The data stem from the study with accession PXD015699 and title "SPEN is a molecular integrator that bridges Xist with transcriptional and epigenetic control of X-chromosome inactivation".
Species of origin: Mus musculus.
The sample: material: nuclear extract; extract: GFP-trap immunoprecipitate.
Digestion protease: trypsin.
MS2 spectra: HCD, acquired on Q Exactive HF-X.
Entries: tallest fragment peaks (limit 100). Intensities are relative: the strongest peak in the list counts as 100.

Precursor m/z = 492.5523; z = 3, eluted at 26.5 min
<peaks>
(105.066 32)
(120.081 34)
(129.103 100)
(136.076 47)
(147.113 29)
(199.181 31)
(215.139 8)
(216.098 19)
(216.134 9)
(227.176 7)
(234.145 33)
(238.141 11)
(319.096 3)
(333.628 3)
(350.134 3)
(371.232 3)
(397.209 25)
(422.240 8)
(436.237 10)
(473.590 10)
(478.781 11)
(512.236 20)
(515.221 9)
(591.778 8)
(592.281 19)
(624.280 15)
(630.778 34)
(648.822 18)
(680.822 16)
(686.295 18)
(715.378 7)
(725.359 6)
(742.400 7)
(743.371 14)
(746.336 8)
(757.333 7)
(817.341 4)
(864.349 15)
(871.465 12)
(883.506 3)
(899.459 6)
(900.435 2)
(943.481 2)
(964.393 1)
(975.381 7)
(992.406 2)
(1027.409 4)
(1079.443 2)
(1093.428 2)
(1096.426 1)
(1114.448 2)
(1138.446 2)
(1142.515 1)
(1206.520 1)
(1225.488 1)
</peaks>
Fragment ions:
mz,ion
147.113,y1 +K
234.145,y2 +S
397.209,y3 +Y
512.236,y4 +D
746.336,y6 +SF
630.778,y10^2
216.098,b2 +SQ
817.341,b7
1079.443,b9 +FD
129.103,y1-H2O
216.134,y2-H2O
686.295,y11-NH3^2
1225.488,b10-NH3
350.134,int DSF
515.221,int NRED
120.081,imm. F
136.076,imm. Y
Top hit: SQNREDSFDYSK
How sure: 0.99
Other candidates: none
PTMs: none; Precursor error: +1.8 ppm; Intensity explained: 55%; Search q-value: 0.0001; Species: Mus musculus; Residues the ladder does not order: S1-Q2, N3-D6